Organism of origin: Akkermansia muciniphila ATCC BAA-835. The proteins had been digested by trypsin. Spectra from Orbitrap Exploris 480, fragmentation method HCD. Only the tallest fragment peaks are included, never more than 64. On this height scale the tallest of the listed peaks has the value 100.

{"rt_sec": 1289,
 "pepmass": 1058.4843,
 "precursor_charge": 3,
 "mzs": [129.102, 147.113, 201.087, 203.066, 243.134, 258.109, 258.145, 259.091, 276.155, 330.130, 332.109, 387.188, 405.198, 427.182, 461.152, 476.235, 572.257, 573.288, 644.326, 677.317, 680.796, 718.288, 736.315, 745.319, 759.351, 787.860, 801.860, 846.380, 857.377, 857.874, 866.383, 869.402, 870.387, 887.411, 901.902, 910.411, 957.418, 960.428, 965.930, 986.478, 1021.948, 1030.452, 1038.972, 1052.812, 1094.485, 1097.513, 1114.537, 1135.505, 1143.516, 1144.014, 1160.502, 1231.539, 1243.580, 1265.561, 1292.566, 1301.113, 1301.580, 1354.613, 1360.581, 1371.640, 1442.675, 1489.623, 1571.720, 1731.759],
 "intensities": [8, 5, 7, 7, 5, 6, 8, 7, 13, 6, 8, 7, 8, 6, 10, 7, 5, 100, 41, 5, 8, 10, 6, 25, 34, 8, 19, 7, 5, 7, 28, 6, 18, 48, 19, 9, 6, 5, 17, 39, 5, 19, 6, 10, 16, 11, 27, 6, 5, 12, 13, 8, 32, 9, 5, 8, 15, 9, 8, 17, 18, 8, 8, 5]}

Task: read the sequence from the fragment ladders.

Neutral mass 3172.431 Da (precursor m/z 1058.4843, 3+).

We read the y series from the C-terminus, starting from water plus a proton (19.018):
y1 147.113: +128.095 = K
y2 276.155: +129.042 = E
y3 405.198: +129.043 = E
y4 476.235: +71.037 = A
y5 573.288: +97.053 = P
y6 644.326: +71.038 = A
y7 759.351: +115.025 = D
y8 887.411: +128.060 = Q
y9 986.478: +99.067 = V
y10 1114.537: +128.059 = Q
y11 1243.580: +129.043 = E
y12 1371.640: +128.060 = Q
y13 1442.675: +71.035 = A
y14 1571.720: +129.045 = E
MH+ - last y ion: 1601.72 = a stretch that the mass alone does not identify

b ions read from the N-terminal end; the starting point is a proton (1.007):
b2 203.066: +202.059 = a gap that fits A + M, or C + V, or D + S (order open)
b3 332.109: +129.043 = E
b4 461.152: +129.043 = E
b6 718.288: +257.136 = a gap that fits A + W, or E + K, or R + T (order open)
b7 846.380: +128.092 = K
b8 960.428: +114.048 = N
b10 1160.502: +200.074 = a gap that fits A + E, or C + P (order open)
b11 1231.539: +71.037 = A
b12 1360.581: +129.042 = E
b13 1489.623: +129.042 = E
b15 1731.759: +242.136 = a gap that fits E + L/I, or K + N (order open)

Between the cleavages of b 1489.623 and y 1571.720, by the precursor mass: 113.10 = L/I

From these steps alone: [gap 202.059]EE[gap 257.136]KN[gap 200.074]AEELEAQEQVQDAPAEEK. L = Leu or Ile.

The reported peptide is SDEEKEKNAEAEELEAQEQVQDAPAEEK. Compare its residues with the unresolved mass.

Gap 202.059 -> SD (202.059)
Gap 257.136 -> KE (257.138)
Gap 200.074 -> AE (200.080)
The peptide's calculated mass is 3172.417 Da.

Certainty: 99%
Fragment ions: 129.102 (y_1-H2O); 147.113 (y_1); 201.087 (internal AE); 203.066 (b_2); 243.134 (internal EL); 258.109 (internal QE); 258.145 (y_2-H2O); 259.091 (internal EE); 276.155 (y_2); 330.130 (internal EAE); 332.109 (b_3); 387.188 (y_3-H2O); 405.198 (y_3); 427.182 (internal PAEE); 461.152 (b_4); 476.235 (y_4); 573.288 (y_5); 644.326 (y_6); 677.317 (y_12-H2O++); 680.796 (b_12++); 718.288 (b_6); 736.315 (b_13-H2O++); 745.319 (b_13++); 759.351 (y_7); 801.860 (b_14++); 846.380 (b_7); 857.377 (b_15-H2O++); 857.874 (b_15-NH3++); 866.383 (b_15++); 869.402 (y_8-H2O); 870.387 (y_8-NH3); 887.411 (y_8); 901.902 (b_16++); 957.418 (b_17-NH3++); 960.428 (b_8); 965.930 (b_17++); 986.478 (y_9); 1030.452 (b_18++); 1052.812 (precursor-NH3+++); 1094.485 (b_19++); 1097.513 (y_10-NH3); 1114.537 (y_10); 1135.505 (b_20-NH3++); 1144.014 (b_20++); 1160.502 (b_10); 1231.539 (b_11); 1243.580 (y_11); 1265.561 (b_22++); 1292.566 (b_23-NH3++); 1354.613 (y_12-NH3); 1360.581 (b_12); 1371.640 (y_12); 1442.675 (y_13); 1489.623 (b_13); 1571.720 (y_14); 1731.759 (b_15)